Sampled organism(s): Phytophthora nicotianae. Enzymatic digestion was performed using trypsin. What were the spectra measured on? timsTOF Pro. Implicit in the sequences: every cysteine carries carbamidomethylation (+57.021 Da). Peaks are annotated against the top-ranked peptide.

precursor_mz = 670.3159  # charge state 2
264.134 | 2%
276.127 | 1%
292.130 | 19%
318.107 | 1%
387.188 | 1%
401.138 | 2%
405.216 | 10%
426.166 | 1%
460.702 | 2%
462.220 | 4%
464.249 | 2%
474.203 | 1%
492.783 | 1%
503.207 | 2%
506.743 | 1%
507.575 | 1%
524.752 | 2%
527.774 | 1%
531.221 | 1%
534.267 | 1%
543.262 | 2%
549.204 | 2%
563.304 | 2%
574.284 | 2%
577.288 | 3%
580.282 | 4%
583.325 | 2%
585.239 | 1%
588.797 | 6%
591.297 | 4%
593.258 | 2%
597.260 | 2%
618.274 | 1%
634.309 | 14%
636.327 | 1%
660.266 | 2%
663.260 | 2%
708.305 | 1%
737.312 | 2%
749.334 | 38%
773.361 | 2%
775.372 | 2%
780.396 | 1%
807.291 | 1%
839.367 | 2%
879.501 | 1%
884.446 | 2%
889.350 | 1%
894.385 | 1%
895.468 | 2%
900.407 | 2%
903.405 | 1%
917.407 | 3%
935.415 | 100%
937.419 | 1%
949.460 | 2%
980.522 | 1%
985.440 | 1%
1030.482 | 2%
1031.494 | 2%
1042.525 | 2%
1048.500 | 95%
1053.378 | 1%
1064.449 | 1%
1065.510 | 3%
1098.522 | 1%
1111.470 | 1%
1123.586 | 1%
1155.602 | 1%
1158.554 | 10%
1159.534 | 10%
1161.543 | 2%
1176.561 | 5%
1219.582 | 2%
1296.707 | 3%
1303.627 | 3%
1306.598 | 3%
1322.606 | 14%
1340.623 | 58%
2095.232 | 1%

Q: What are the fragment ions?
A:
462.220 → y4
634.309 → y6 +TA
749.334 → y7 +D
1048.500 → y9 +IW
524.752 → y9^2+
1176.561 → y10 +Q
292.130 → b2 +YQ
405.216 → b3 +I
591.297 → b4 +W
935.415 → b8
387.188 → y3-H2O
1030.482 → y9-H2O
1158.554 → y10-H2O
1159.534 → y10-NH3
917.407 → b8-H2O
264.134 → a2
563.304 → a4
474.203 → internal WDTA
543.262 → internal QIWD
1031.494 → y9-H2O isotope

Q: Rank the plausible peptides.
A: YQIWDTAGQ[Deamidated]EK
Confidence in the match: strong, 95%
Close rivals: n/a

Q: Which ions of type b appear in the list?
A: b2, b3, b4 and b8.